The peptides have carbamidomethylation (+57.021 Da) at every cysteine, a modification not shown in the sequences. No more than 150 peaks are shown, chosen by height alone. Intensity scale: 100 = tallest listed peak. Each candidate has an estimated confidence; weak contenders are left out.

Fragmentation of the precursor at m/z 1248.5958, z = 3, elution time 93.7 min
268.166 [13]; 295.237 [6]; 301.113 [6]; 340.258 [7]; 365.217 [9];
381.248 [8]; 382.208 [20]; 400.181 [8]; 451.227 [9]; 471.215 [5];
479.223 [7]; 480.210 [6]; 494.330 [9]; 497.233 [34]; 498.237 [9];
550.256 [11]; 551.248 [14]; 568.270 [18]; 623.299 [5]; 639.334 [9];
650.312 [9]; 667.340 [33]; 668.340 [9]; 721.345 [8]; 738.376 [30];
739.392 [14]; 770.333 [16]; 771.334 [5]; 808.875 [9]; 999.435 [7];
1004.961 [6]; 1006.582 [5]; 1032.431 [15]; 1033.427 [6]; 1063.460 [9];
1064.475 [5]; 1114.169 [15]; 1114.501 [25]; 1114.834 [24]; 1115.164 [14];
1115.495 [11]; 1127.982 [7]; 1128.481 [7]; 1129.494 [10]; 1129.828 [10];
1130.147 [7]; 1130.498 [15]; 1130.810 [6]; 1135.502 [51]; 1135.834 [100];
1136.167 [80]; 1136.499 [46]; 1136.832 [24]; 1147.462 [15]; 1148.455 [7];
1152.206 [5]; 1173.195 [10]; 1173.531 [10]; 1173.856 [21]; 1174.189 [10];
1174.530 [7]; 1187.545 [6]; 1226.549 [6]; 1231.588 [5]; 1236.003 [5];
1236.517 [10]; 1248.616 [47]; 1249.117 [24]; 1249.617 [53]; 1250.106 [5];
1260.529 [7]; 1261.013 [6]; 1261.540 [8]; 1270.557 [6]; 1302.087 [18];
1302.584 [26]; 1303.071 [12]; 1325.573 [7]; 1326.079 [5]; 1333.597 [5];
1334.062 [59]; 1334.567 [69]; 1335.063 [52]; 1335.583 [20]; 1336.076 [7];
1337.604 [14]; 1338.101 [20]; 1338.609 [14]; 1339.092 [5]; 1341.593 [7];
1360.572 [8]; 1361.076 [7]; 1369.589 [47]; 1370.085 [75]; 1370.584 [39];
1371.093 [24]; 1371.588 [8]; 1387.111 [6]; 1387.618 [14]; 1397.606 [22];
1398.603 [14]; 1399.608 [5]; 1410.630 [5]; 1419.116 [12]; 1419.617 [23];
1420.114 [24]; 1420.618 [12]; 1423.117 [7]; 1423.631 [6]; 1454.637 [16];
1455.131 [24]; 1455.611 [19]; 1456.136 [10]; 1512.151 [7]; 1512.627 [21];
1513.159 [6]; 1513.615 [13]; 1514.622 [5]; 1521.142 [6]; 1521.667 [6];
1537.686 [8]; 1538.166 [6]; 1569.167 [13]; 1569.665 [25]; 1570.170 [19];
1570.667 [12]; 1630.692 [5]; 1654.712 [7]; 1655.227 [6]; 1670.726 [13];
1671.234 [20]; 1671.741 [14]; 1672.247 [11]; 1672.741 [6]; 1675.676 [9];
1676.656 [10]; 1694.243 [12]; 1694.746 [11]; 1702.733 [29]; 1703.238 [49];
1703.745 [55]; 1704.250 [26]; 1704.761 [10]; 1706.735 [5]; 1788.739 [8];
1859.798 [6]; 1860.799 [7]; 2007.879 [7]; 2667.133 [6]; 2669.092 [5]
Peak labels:
* 365.217 = y3 +FAK
* 623.299 = y5 +EE
* 770.333 = y6 +M[Oxidation]
* 1032.431 = y8 +FD
* 1147.462 = y9 +D
* 1260.529 = y10 +I
* 1397.606 = y11 +H
* 1512.627 = y12 +D
* 1675.676 = y13 +Y
* 1788.739 = y14 +L
* 1859.798 = y15 +A
* 1063.460 = y17++ +EH
* 1127.982 = y18++ +E
* 1236.003 = y20++ +TD
* 2667.133 = y22 +PV
* 1334.062 = y22++
* 1369.589 = y23++ +A
* 1419.116 = y24++ +V
* 1454.637 = y25++ +A
* 1512.151 = y26++ +D
* 1569.167 = y27++ +N
* 1702.733 = y30++ +PGI
* 1135.502 = y30+++
* 1173.195 = y31+++ +I
* 340.258 = b3 +ILI
* 494.330 = b5 +PG
* 1006.582 = b10
* 1333.597 = y11-CH4SO
* 1325.573 = y22-NH3++
* 1360.572 = y23-H2O++
* 1410.630 = y24-NH3++
* 1694.243 = y30-NH3++
* 268.166 = int. IPG
* 301.113 = int. NDA
* 381.248 = int. LIPG
* 382.208 = int. PGIN
* 400.181 = int. GIND
* 451.227 = int. EHAL
* 497.233 = int. PGIND
* 568.270 = int. PGINDA
* 498.237 = int. PGIND isotope
* 771.334 = y6 isotope
* 1033.427 = y8 isotope
* 1128.481 = y18++ isotope
* 1135.834 = y30+++ isotope
* 1136.167 = y30+++ 2nd isotope
* 1136.499 = y30+++ 3rd isotope
* 1173.531 = y31+++ isotope
* 1173.856 = y31+++ 2nd isotope
* 1174.189 = y31+++ 3rd isotope
* 1261.540 = y10 isotope
* 1326.079 = y22-NH3++ isotope
* 1334.567 = y22++ isotope
* 1335.063 = y22++ 2nd isotope
* 1361.076 = y23-H2O++ isotope
* 1370.085 = y23++ isotope
* 1370.584 = y23++ 2nd isotope
* 1371.093 = y23++ 3rd isotope
* 1398.603 = y11 isotope
* 1399.608 = y11 2nd isotope
* 1419.617 = y24++ isotope
* 1420.114 = y24++ 2nd isotope
* 1420.618 = y24++ 3rd isotope
* 1455.131 = y25++ isotope
* 1569.665 = y27++ isotope
* 1570.170 = y27++ 2nd isotope
* 1570.667 = y27++ 3rd isotope
* 1694.746 = y30-NH3++ isotope
* 1703.238 = y30++ isotope
* 1703.745 = y30++ 2nd isotope
* 1704.250 = y30++ 3rd isotope
* 1860.799 = y15 isotope
Sequence: ILIPGINDAVAPVTDEEHALYDHIDFDM[Oxidation]EEFAK
Certainty: 99%
Other possibilities: none found
Modifications: oxidation on M28 | Chemical formula: C168H251N39O56S | Monoisotopic mass: 3742.7713 Da | Error: -1.5 ppm | Explained intensity: 61% | Bonds covered: 23 of 32 | Protein match: Cytosolic non-specific dipeptidase (Cndp2, Q9D1A2) | Measured neutral mass: 3742.766 Da

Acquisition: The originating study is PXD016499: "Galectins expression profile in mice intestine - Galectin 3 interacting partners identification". This sample is of Mus musculus origin. The study asks whether glycolipid- and galectin-driven (GL-Lect) endocytosis operates in mouse intestinal enterocytes. Galectins in jejunum enterocyte lysates were enriched with lactose beads and identified by MS. His-tagged galectin-3 bound to jejunum (versus PBS alone) was pulled down with Ni-NTA to identify its binding partners. Sample conditions: strain: C57BL/6; material: jejunum enterocytes. Enzymatic digestion was performed using trypsin. MS2 fragmentation method: HCD.